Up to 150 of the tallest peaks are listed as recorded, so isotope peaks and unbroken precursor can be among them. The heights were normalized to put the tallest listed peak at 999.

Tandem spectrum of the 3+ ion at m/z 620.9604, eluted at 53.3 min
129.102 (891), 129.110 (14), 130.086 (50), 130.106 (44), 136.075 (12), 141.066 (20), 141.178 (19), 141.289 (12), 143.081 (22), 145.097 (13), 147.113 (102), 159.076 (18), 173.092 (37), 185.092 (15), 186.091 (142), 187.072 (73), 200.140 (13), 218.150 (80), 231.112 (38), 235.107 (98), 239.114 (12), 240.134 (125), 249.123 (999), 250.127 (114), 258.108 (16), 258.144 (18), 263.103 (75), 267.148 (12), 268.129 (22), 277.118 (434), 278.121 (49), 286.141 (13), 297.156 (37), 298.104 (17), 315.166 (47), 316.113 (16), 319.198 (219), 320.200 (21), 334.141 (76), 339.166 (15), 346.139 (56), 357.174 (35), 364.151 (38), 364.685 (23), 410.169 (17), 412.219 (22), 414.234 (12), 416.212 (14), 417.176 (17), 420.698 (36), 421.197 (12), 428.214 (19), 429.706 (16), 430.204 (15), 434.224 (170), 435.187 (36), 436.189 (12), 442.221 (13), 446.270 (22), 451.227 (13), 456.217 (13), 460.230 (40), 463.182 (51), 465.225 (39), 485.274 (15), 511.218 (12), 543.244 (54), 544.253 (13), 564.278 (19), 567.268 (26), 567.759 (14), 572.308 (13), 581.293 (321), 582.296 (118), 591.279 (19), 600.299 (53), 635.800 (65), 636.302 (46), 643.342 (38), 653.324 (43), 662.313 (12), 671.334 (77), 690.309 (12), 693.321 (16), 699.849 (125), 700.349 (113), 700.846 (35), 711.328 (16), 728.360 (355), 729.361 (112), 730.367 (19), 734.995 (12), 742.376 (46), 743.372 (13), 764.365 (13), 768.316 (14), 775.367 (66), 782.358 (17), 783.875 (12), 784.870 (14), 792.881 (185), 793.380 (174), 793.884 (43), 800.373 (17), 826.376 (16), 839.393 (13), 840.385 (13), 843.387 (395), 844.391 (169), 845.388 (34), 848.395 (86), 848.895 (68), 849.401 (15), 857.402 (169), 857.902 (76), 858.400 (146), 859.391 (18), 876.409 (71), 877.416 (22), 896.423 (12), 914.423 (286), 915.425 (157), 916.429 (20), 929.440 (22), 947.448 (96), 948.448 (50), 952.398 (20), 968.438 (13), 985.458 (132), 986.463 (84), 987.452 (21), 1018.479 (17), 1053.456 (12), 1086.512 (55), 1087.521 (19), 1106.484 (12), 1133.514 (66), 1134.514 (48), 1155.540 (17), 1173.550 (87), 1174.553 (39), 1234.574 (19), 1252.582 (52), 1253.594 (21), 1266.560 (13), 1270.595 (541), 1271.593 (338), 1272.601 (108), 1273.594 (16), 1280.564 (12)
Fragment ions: 129.102 -> y_1-H2O, 130.086 -> y_1-NH3, 130.106 -> y_1-H2O M+1, 143.081 -> internal AA, 145.097 -> internal TA-CO, 147.113 -> y_1, 159.076 -> internal EG-CO, 173.092 -> internal TA, 185.092 -> internal PS, 187.072 -> internal EG, 200.140 -> y_2-H2O, 218.150 -> y_2, 235.107 -> internal DF-CO, 240.134 -> internal EK-H2O, 249.123 -> a_2, 250.127 -> a_2 M+1, 258.108 -> internal AAD, 258.144 -> internal EK, 263.103 -> internal DF, 268.129 -> internal PST-H2O, 277.118 -> b_2, 278.121 -> b_2 M+1, 286.141 -> internal PST, 297.156 -> internal GEK-H2O, 298.104 -> internal EGE-H2O, 315.166 -> internal GEK, 316.113 -> internal EGE, 319.198 -> y_3, 320.200 -> y_3 M+1, 334.141 -> b_3, 346.139 -> internal FDT-H2O, 357.174 -> internal PSTA, 364.151 -> internal FDT, 364.685 -> y_6^2, 410.169 -> internal DFF, 412.219 -> internal GEKP, 414.234 -> internal KPST, 416.212 -> y_4-H2O, 428.214 -> internal PSTAA, 429.706 -> b_8-H2O^2, 430.204 -> b_8-H2O^2 M+1, 434.224 -> y_4, 435.187 -> a_4, 436.189 -> a_4 M+1, 463.182 -> b_4, 465.225 -> b_9-H2O^2, 511.218 -> internal FFDT, 543.244 -> internal PSTAAD, 581.293 -> y_5, 582.296 -> y_5 M+1, 591.279 -> b_5, 635.800 -> y_12^2, 636.302 -> y_12^2 M+1, 699.849 -> y_13^2, 700.349 -> y_13^2 M+1, 700.846 -> y_13^2 M+2, 711.328 -> y_6-NH3, 728.360 -> y_6, 729.361 -> y_6 M+1, 730.367 -> y_6 M+2, 764.365 -> y_14^2, 775.367 -> b_7, 783.875 -> y_15-H2O^2, 792.881 -> y_15^2, 793.380 -> y_15^2 M+1, 793.884 -> y_15^2 M+2, 843.387 -> y_7, 844.391 -> y_7 M+1, 845.388 -> y_7 M+2, 848.395 -> y_16-H2O^2, 848.895 -> y_16-H2O^2 M+1, 849.401 -> y_16-H2O^2 M+2, 857.402 -> y_16^2, 857.902 -> y_16^2 M+1, 858.400 -> y_16^2 M+2, 859.391 -> b_8-NH3, 876.409 -> b_8, 877.416 -> b_8 M+1, 896.423 -> y_8-H2O, 914.423 -> y_8, 915.425 -> y_8 M+1, 916.429 -> y_8 M+2, 929.440 -> b_9-H2O, 947.448 -> b_9, 948.448 -> b_9 M+1, 968.438 -> y_9-NH3, 985.458 -> y_9, 986.463 -> y_9 M+1, 1018.479 -> b_10, 1086.512 -> y_10, 1087.521 -> y_10 M+1, 1133.514 -> b_11, 1134.514 -> b_11 M+1, 1155.540 -> y_11-H2O, 1173.550 -> y_11, 1174.553 -> y_11 M+1, 1252.582 -> y_12-H2O, 1253.594 -> y_12-H2O M+1, 1270.595 -> y_12, 1271.593 -> y_12 M+1, 1272.601 -> y_12 M+2, 1273.594 -> y_12 M+3
Match: FEGEKPSTAADFFDTAK
Confidence in the match: 0.99
Modifications: none | Monoisotopic mass: 1859.8578 Da | Mass error: +0.9 ppm | Intensity explained: 90% | From protein: Polyamine ABC trasnporter, periplasmic polyamine-binding protein (Pden_2151, A1B3Z9) | Protein's organism: Paracoccus denitrificans | Observed mass: 1859.859 Da | Residues the ladder does not order: none

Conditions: Sampled organism(s): Paracoccus denitrificans SD1. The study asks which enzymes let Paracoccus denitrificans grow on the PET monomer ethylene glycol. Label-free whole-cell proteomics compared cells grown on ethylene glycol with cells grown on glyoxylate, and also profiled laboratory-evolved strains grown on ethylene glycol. Sample details: material: cells. The peptides result from digestion with trypsin. Acquisition: HCD on Orbitrap Exploris 480.